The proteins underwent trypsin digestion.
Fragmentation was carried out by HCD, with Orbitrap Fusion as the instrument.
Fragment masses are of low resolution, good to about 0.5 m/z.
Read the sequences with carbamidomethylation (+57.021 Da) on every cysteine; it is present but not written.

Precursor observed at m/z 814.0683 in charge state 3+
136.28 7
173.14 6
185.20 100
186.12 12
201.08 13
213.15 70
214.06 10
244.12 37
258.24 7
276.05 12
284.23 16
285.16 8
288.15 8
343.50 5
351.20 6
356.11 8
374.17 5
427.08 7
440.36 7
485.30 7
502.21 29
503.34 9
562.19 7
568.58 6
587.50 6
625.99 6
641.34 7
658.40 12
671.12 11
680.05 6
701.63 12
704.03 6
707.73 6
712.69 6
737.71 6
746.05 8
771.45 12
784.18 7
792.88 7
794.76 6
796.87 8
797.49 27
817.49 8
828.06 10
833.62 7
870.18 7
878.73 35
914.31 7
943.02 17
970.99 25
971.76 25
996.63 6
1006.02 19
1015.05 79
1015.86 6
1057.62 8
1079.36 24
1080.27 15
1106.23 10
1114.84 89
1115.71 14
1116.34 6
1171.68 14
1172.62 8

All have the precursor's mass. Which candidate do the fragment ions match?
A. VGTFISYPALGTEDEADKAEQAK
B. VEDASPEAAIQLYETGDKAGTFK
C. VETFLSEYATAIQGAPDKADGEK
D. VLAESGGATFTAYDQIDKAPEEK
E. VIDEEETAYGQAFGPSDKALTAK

D, namely VLAESGGATFTAYDQIDKAPEEK. Matches among the b and y ions: 3 for A, 3 for B, 5 for C, 15 for D and 6 for E.

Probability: 99%
Annotation: 185.20 (a2) | 1114.84 (y21++) | 213.15 (b2) | 878.73 (y15++) | 502.21 (y4) | 970.99 (y18++) | 1079.36 (y20++) | 284.23 (b3) | 276.05 (y2) | 828.06 (y14++) | 503.34 (y4 isotope) | 1057.62 (y9) | 485.30 (y4-NH3) | 704.03 (y12++) | 625.99 (b13-H2O++) | 351.20 (y6++)